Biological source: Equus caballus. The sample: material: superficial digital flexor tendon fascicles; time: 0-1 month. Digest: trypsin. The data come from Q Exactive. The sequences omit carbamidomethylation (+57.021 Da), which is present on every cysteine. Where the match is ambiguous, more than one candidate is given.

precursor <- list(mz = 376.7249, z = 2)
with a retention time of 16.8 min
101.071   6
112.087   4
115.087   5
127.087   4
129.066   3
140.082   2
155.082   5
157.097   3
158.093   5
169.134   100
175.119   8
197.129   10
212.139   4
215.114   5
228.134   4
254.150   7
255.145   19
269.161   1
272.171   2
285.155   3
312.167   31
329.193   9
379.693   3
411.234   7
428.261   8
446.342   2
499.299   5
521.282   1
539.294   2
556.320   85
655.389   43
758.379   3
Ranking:
#1 PVGAVGPR [0.99]
PTMs: none | Monoisotopic mass: 751.4341 Da | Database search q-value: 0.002 | Source protein: Collagen type I alpha 2 chain (COL1A2, F6RTI8) | Organism: Equus caballus | Precursor neutral mass: 751.435 Da | Termini: one end was not made by the enzyme | Residues whose order the peaks leave open: none
Matched peaks:
mz,ion
175.119,y1 +R
272.171,y2 +P
329.193,y3 +G
428.261,y4 +V
499.299,y5 +A
556.320,y6 +G
655.389,y7 +V
197.129,b2 +PV
254.150,b3 +G
158.093,y1-NH3
255.145,y2-NH3
312.167,y3-NH3
411.234,y4-NH3
539.294,y6-NH3
169.134,a2
101.071,internal GA-CO
127.087,internal GP-CO
129.066,internal GA
155.082,internal GP
157.097,internal VG
228.134,internal VGA
285.155,internal GAVG
112.087,immonium R-NH3